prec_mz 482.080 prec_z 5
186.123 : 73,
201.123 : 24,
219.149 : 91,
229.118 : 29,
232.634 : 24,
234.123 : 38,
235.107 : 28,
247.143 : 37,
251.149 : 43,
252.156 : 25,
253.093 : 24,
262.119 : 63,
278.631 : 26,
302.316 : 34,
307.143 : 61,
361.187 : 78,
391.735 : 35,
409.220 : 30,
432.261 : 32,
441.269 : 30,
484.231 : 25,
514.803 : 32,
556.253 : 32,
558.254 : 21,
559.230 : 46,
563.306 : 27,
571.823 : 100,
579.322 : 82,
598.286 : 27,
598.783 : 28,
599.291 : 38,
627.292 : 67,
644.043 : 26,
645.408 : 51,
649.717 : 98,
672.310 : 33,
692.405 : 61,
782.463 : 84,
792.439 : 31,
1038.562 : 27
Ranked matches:
1) VFNVPLRPDIINFVHTQLRK | 90%
Modified residues: none; Intensity explained: 58%; Cleavages seen: 9 of 19; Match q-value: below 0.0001; Precursor neutral mass: 2405.364 Da
Assignments:
201.123  int(DI-CO)
219.149  a2+
229.118  int(DI)
234.123  int(FN-CO)
247.143  b2+
262.119  int(FN)
361.187  b3+
391.735  y6++
432.261  y7-H2O++
441.269  y7++
514.803  y8++
563.306  y9-NH3++
571.823  y9++
579.322  int(PLRPD)
645.408  y5+
649.717  y16+++
692.405  int(PLRPDI)
782.463  y6+
1038.562  b9+
Probable second peptide in the scan: LHSAM(ox)AVLDFFLHDC(cam)K (4+), giving b2+ 251.149, y2+ 307.143, b4+ 409.220, b5+ 556.253, y4+ 559.230, b6+ 627.292, y5+ 672.310

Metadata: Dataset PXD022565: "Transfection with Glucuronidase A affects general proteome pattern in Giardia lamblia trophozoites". The sample was prepared from Giardia duodenalis assemblage B. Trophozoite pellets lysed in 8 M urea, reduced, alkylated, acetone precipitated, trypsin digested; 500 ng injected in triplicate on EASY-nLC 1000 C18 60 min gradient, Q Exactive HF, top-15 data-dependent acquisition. Experimental condition: strain: WBC6; material: trophozoites; genotype: wild type (untransfected); medium: modified TYI-S-33. Proteins were subjected to digestion with trypsin. MS2 spectra: HCD, acquired on Q Exactive HF.